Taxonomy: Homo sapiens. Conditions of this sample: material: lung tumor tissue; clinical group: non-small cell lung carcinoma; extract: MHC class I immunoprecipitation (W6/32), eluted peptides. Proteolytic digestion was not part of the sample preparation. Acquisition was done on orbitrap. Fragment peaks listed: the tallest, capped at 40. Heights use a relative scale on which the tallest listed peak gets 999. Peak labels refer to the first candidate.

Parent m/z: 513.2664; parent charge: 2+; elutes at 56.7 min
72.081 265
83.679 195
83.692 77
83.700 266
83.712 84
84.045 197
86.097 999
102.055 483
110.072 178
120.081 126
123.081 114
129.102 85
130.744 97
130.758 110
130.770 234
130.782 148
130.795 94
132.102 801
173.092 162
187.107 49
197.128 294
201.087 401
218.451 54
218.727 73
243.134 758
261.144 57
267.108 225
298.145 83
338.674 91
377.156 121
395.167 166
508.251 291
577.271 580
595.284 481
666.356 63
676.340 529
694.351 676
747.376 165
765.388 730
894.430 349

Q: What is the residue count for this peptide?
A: 9 residues long.

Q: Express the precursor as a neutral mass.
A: 1024.518 Da, i.e. (m/z − 1.00728) × 2.

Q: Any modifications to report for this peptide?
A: No, none.

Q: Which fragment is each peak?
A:
ion	m/z
immonium L/I	86.097
y1	132.102
y2-18	243.134
b7	765.388
b6	694.351
b5-18	577.271
b6-18	676.340
immonium E	102.055
b5	595.284
internal AE	201.087
b8	894.430
b4	508.251
immonium V	72.081
b2	267.108
immonium E-18	84.045
immonium H	110.072
b3	395.167
b7-18	747.376
internal AE-28	173.092
b3-18	377.156
b6-18^2+	338.674
b5^2+	298.145
a6	666.356
y2	261.144
internal SV	187.107

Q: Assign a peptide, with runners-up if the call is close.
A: HEQLSVAEI
Match confidence: 0.99
Could also be: none close

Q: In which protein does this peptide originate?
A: Tubulin alpha-1A chain (TUBA1A, Q71U36), residues 283 to 291 (other genes whose proteins hold it: 5).